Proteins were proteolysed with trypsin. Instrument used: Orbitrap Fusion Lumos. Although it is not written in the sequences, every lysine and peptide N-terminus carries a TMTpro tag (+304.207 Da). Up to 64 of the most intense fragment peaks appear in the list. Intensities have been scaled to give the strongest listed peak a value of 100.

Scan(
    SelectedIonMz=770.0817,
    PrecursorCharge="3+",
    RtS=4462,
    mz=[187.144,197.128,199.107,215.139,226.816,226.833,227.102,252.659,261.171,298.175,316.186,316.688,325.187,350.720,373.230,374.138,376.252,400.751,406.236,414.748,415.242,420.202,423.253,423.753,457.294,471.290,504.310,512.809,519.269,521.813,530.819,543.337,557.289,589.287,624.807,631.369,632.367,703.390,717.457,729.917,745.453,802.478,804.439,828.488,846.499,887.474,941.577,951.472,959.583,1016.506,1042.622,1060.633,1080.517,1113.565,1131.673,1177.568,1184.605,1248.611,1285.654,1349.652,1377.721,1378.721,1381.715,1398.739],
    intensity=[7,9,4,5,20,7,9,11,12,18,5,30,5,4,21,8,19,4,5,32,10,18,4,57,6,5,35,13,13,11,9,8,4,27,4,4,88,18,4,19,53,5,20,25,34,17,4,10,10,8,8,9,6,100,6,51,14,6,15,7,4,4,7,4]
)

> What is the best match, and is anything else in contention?
AQQLTLTAPEM(+15.99)TALVGGMR
Posterior probability: 99%
Other candidates: none found

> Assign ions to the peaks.
y11-CH4SO at 1113.565; b3 at 632.367; b4 at 745.453; y11 at 1177.568; b2 at 504.310; b5 at 846.499; y11(2+) at 589.287; b5-H2O at 828.488; y8 at 804.439; b1 at 376.252; internal TLT-H2O at 298.175; y7 at 703.390; y4 at 420.202; y9-CH4SO at 887.474; y13-CH4SO at 1285.654; y12-CH4SO at 1184.605; y5 at 519.269; b6 at 959.583; y9 at 951.472; internal LT-H2O at 197.128; b7 at 1060.633; internal PE at 227.102; b7-H2O at 1042.622; internal PEM(+15.99) at 374.138; y13 at 1349.652; internal LT-CO at 187.144; y12 at 1248.611; y10 at 1080.517; b8 at 1131.673; internal LT at 215.139; internal TLT at 316.186; a4 at 717.457; y12(2+) at 624.807; y11-CH4SO(2+) at 557.289; y14-CH4SO at 1398.739; b6-H2O at 941.577; internal PE-CO at 199.107